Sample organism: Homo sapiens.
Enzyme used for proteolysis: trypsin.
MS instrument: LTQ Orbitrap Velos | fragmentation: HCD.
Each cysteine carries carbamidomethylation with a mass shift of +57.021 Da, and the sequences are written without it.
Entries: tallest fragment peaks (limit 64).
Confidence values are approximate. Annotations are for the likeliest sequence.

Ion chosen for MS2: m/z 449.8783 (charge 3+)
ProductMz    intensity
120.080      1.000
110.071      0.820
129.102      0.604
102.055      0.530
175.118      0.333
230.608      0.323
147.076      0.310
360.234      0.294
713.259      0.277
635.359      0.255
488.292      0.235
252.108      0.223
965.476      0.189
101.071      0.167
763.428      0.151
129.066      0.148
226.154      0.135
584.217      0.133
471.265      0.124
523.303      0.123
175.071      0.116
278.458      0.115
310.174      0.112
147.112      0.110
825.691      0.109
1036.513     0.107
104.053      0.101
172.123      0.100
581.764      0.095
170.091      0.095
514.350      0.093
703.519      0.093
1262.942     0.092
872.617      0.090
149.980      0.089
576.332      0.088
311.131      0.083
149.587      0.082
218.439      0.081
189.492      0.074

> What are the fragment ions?
101.071 is Imm-Q | 102.055 is Imm-E | 104.053 is Imm-M | 110.071 is Imm-H | 120.080 is Imm-F | 175.118 is y_1 | 252.108 is b_2 | 360.234 is y_3 | 471.265 is y_4-17 | 488.292 is y_4 | 584.217 is b_6 | 635.359 is y_5 | 713.259 is b_7 | 965.476 is y_9

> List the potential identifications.
HNMSGGEFQGKR [0.99]

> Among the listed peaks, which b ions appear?
b2, b6 and b7.